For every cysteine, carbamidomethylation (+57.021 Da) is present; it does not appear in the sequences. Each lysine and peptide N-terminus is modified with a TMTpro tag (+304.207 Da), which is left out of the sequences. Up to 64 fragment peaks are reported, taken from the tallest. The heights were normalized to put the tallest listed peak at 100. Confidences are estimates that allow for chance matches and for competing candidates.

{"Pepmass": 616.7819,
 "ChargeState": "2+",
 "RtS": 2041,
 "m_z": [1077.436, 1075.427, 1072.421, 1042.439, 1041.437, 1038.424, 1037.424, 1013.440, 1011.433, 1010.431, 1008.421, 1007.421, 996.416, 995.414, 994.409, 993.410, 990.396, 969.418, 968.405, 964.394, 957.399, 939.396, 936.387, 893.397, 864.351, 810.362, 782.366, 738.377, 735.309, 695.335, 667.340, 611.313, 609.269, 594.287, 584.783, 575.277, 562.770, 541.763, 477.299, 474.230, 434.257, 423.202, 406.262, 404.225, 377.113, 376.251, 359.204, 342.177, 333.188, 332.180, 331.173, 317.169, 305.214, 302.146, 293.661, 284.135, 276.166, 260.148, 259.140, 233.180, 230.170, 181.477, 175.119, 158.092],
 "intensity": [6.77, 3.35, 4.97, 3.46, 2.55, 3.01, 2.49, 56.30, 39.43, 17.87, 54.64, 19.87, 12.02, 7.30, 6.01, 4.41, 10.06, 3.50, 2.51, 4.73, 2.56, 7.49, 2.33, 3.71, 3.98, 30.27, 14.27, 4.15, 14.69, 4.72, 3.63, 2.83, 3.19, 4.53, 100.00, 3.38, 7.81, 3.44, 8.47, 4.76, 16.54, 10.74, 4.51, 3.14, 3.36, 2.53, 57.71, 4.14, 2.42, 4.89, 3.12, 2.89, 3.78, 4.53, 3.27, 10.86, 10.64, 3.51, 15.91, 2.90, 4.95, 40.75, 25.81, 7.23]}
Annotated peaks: y1 +R at 175.12 | y2 +T at 276.17 | y3 +M[Oxidation] at 423.20 | b1 +E at 434.26 | b2 +C at 594.29 | b3 +T at 695.34 | b4 +D at 810.36 | b5 +M[Oxidation] at 957.40 | y1-NH3 at 158.09 | y2-NH3 at 259.14 | y3-CH4SO at 359.20 | y4-CH4SO at 474.23 | y5-CH4SO at 575.28 | y6-CH4SO at 735.31 | b5-CH4SO at 893.40 | a1 at 406.26 | a3 at 667.34 | a4 at 782.37 | parent-CH4SO^2 at 584.78 | whole tag at 305.21
Candidate: ECTDM[Oxidation]TR
Assignment confidence: 99%
Molecular formula: C41[13C]7H82N12[15N]2O19S2
Calculated mass: 1231.5498 Da
Precursor mass error: -0.4 ppm
Explained intensity: 46%
Backbone bonds with an ion: 6 of 6
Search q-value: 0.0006
Protein match: Transcription elongation factor A (SII)-like 6 (Tceal6, Q9DB24)
Position in protein: 141-147
Neutral mass: 1231.549 Da
Order not shown by the fragments: none

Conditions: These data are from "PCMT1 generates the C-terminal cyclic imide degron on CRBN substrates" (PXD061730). Species listed for the study: Homo sapiens and Mus musculus. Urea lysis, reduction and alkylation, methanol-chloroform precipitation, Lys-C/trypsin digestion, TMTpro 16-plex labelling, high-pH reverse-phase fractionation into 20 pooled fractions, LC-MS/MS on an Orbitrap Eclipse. Sample conditions: run type: fraction series; material: hippocampus; tmt channels: wild type and Crbn knockout mice (4 each); fraction: 4. The enzyme used for digestion was trypsin. For these measurements the instrument was Orbitrap Eclipse and fragmentation was done by HCD.